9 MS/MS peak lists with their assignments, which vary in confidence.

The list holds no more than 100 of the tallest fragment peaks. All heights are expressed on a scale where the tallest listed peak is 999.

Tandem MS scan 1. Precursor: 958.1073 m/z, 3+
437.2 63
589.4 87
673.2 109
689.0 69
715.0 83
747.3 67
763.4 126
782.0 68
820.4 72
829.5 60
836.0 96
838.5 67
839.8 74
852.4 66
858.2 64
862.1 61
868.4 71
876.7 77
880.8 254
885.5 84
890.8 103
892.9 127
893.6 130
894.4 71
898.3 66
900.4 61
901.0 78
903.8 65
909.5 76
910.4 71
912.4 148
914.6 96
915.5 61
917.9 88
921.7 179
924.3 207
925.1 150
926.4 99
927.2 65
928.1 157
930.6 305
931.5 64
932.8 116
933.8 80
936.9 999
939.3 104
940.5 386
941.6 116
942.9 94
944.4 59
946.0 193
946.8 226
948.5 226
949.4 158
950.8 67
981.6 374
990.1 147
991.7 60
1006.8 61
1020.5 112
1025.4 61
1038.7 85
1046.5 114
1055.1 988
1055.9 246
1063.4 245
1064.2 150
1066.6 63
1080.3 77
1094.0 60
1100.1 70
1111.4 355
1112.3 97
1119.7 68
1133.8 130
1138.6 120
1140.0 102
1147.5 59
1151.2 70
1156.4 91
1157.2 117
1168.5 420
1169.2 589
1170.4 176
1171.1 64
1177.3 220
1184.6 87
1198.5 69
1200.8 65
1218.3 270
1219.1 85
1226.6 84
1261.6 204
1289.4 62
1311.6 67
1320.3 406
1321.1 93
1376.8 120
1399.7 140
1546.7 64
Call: HIVTSLT(ph)S(ph)PHLPS(ph)QSGLINMRTSR
Posterior probability: 15%
Competing matches: HIVTSLT(ph)S(ph)PHLPSQS(ph)GLINMRTSR [10%]; HIVT(ph)S(ph)LTSPHLPS(ph)QSGLINMRTSR [10%]; HIVT(ph)S(ph)LTSPHLPSQS(ph)GLINMRTSR [5%]
Matched peaks, taking the likeliest candidate:
- 820.4: y14++
- 1111.4: y18++
- 1311.6: y22++
- 1055.1: b18++
- 892.9: b16-H3PO4++
- 932.8: b16-H2O++
- 1168.5: y19++ or b20-H2O++

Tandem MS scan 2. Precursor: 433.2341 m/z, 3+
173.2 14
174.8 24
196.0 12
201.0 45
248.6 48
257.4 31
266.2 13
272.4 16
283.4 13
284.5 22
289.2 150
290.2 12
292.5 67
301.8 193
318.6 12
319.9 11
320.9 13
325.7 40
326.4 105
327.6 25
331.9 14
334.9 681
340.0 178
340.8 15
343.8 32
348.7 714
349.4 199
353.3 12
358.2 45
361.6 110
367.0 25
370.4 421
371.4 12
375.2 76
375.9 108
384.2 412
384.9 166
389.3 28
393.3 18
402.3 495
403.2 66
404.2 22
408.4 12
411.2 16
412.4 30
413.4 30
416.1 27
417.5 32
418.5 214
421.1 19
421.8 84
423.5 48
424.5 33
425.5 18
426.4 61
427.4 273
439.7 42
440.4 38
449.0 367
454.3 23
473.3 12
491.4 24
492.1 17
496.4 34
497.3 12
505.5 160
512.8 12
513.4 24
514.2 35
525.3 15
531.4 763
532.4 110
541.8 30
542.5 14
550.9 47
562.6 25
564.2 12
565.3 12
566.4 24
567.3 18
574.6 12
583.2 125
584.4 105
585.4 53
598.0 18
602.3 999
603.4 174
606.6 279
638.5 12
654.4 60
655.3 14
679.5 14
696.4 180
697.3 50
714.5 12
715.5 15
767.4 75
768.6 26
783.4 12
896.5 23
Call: SSNVLTLS(ph)LKR
Posterior probability: 85%
Competing matches: SSNLVTLS(ph)LKR [10%]
Precursor mass error: +0.2 ppm
Matched peaks, taking the likeliest candidate:
- 583.2: y4
- 696.4: y5
- 348.7: y5++
- 505.5: y8++
- 289.2: b3
- 602.3: b6
- 301.8: b6++
- 427.4: p-H2O+++
- 603.4: b6 isotope
- 697.3: y5 isotope

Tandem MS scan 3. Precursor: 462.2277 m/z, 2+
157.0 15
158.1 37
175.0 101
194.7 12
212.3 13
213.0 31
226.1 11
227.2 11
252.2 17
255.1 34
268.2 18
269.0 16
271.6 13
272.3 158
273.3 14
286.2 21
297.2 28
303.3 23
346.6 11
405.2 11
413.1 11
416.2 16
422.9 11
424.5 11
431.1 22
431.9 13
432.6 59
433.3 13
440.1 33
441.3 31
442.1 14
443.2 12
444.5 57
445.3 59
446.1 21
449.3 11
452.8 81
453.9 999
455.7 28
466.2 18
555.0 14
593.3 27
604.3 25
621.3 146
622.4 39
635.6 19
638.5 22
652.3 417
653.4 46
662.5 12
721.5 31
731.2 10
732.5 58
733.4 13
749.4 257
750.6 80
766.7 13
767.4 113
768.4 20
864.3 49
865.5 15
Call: RNSLT(ph)PR
Posterior probability: 65%
Competing matches: RAS(ph)SGLPR [10%]; RNS(ph)LTPR [10%]
Matched peaks, taking the likeliest candidate:
- 175.0: y1
- 272.3: y2
- 767.4: y6
- 652.3: b5
- 749.4: b6
- 158.1: y1-NH3
- 255.1: y2-NH3
- 732.5: b6-NH3
- 733.4: b6-NH3 isotope
- 750.6: b6 isotope
- 768.4: y6 isotope

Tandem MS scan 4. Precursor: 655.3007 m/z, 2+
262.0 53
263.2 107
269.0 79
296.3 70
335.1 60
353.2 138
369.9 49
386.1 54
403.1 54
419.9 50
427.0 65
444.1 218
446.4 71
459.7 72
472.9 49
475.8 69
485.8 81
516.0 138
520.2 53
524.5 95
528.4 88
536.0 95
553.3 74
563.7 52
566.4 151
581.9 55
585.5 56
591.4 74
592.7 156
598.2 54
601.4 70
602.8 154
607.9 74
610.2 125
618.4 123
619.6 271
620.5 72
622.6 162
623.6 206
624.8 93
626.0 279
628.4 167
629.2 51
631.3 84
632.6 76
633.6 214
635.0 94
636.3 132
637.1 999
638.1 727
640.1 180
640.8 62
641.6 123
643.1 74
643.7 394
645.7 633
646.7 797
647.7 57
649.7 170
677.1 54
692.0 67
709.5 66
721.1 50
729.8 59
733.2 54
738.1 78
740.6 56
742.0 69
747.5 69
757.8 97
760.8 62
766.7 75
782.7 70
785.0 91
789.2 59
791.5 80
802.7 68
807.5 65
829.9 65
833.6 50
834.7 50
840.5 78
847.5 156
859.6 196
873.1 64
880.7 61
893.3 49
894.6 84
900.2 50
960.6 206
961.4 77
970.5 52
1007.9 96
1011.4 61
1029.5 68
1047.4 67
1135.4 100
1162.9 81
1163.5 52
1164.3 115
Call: no confident match

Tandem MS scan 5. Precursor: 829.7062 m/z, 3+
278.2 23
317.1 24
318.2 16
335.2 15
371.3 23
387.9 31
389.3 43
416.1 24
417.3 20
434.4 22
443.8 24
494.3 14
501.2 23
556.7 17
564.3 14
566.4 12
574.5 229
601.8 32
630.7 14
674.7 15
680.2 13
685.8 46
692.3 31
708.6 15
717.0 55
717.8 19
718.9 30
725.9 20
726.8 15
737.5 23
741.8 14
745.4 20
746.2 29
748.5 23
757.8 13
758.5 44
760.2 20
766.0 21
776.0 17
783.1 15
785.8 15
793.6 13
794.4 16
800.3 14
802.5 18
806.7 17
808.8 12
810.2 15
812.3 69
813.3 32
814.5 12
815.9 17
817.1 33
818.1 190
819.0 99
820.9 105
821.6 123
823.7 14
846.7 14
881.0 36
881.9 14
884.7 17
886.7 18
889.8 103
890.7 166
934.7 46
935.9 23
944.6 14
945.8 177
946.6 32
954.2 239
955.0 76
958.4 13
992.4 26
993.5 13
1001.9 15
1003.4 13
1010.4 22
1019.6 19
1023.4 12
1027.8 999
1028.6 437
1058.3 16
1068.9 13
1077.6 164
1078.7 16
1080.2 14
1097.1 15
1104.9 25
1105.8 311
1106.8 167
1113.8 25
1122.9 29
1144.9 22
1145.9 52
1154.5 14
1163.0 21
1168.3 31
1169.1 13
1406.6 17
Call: unknown

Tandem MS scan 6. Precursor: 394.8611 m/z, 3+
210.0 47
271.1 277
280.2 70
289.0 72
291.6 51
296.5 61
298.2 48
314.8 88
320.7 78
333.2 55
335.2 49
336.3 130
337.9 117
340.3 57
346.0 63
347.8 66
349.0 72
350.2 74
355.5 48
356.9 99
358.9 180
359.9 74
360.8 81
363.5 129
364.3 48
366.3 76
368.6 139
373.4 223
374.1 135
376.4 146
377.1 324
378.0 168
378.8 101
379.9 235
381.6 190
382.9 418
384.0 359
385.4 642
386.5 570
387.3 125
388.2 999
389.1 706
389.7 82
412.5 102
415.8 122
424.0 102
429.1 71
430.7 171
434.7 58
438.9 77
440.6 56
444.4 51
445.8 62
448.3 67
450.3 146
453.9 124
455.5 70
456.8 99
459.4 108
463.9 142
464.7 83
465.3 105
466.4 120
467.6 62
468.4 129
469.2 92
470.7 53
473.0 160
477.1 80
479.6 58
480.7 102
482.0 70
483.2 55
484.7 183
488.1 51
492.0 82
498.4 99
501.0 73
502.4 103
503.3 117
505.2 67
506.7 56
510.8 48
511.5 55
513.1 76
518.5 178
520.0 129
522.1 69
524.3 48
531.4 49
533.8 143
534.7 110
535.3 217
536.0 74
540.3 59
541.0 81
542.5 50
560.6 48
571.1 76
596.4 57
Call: VFIT(ph)VEHEK with an M+1 precursor
Posterior probability: 90%
Matched peaks:
- 468.4: y7++
- 385.4: b6++
- 453.9: b7++
- 518.5: b8++
- 336.3: b6-H3PO4++

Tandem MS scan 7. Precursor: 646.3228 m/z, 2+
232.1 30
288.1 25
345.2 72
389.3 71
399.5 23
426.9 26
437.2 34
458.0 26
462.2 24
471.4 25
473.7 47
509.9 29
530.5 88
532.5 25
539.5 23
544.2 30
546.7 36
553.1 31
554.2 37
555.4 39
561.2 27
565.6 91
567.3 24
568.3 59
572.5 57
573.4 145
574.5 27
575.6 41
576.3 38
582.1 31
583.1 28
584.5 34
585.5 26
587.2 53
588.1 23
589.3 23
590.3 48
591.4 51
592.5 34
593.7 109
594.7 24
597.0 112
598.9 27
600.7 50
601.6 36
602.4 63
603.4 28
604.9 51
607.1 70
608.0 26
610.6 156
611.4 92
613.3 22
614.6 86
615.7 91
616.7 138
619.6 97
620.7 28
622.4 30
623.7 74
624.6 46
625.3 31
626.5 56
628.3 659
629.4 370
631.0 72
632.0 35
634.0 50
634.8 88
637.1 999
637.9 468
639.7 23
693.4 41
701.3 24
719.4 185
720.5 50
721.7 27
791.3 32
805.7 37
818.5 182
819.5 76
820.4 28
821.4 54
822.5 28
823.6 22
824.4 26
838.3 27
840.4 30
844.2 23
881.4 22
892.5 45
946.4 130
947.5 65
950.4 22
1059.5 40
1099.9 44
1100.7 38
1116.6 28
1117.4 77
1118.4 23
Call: no confident match

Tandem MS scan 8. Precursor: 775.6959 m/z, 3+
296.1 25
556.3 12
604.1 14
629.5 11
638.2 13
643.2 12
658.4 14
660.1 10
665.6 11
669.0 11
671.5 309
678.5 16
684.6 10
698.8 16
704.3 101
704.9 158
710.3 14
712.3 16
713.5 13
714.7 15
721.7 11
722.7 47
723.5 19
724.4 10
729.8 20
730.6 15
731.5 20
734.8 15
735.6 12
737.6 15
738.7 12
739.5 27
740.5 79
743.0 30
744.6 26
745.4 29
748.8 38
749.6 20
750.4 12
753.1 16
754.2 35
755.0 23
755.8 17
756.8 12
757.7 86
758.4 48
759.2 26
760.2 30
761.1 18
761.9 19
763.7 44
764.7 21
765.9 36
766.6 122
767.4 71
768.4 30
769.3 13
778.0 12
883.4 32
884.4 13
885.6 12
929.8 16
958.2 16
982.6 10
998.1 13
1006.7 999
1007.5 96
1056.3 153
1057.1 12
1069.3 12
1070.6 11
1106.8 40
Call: unknown

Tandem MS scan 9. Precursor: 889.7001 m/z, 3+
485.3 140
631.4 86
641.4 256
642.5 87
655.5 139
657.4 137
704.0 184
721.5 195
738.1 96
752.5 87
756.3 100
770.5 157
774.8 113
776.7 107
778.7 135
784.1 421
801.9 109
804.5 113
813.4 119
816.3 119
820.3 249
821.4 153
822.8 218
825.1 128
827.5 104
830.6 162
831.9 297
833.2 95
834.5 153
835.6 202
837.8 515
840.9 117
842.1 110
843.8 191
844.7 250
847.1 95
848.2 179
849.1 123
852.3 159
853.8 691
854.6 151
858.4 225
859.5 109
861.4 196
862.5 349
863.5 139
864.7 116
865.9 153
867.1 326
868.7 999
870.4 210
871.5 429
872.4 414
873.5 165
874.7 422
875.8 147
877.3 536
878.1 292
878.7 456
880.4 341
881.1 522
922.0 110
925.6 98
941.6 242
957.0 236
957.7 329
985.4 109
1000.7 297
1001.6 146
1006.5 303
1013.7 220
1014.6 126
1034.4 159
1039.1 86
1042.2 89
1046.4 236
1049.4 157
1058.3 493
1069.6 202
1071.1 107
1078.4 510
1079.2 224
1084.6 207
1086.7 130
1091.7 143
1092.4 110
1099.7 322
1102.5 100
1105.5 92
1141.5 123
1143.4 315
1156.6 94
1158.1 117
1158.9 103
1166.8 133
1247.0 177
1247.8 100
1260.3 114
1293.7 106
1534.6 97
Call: unidentified

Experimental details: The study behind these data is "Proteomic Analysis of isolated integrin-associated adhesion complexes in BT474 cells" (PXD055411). Source species: Homo sapiens. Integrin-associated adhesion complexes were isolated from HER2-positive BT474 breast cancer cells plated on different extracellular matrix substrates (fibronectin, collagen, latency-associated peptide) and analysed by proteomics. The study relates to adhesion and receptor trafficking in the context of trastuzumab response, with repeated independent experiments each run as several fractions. Instrument of acquisition: LTQ FT. Fragments were measured at unit resolution, so match them within 0.5 m/z.